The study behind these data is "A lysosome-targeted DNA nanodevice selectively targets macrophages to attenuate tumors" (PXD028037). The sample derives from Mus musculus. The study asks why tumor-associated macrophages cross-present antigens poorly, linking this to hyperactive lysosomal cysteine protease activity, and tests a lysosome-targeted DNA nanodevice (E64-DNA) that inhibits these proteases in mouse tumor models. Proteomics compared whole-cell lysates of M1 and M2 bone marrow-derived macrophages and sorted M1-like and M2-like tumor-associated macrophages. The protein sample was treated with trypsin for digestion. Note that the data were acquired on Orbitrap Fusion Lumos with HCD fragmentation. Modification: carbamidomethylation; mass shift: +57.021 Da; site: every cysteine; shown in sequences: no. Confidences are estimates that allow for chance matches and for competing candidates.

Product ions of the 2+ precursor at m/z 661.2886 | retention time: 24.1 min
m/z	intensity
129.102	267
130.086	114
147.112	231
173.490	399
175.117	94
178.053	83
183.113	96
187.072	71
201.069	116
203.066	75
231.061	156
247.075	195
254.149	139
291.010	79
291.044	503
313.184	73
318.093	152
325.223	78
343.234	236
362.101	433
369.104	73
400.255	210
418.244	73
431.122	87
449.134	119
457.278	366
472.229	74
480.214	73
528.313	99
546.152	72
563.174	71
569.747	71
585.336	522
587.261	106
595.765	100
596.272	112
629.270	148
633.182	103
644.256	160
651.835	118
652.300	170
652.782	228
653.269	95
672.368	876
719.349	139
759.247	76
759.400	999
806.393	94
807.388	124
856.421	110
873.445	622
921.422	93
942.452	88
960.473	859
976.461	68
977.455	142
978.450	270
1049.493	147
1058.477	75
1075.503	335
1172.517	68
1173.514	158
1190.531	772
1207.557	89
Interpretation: MN[Deamidated]DSNSSGAGGPVK
How sure: very high, 99%
Alternative assignments: none
Modifications: deamidation on N2 | Elemental formula: C51H84N16O23S | Calculated monoisotopic mass: 1320.5616 Da | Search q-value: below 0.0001 | Protein's organism: Mus musculus | Precursor neutral mass: 1320.563 Da
Fragment assignments: 759.400 is y9; 672.368 is y8; 960.473 is y11; 1190.531 is y13; 873.445 is y10; 585.336 is y7; 362.101 is b3; 457.278 is y5; 1075.503 is y12; 129.102 is y1-H2O; 343.234 is y3; 147.112 is y1; 400.255 is y4; 247.075 is b2; 231.061 is internal N[Deamidated]D; 318.093 is internal N[Deamidated]DS; 254.149 is internal GPV; 449.134 is b4; 130.086 is y1-NH3; 596.272 is y13++ M+1; 856.421 is y10-NH3; 633.182 is b6-NH3; 595.765 is y13++; 528.313 is y6; 431.122 is b4-H2O; 325.223 is y3-H2O; 1058.477 is y12-NH3; 203.066 is internal DS; 472.229 is y11-NH3++; 546.152 is b5-NH3; 563.174 is b5; 1172.517 is y13-H2O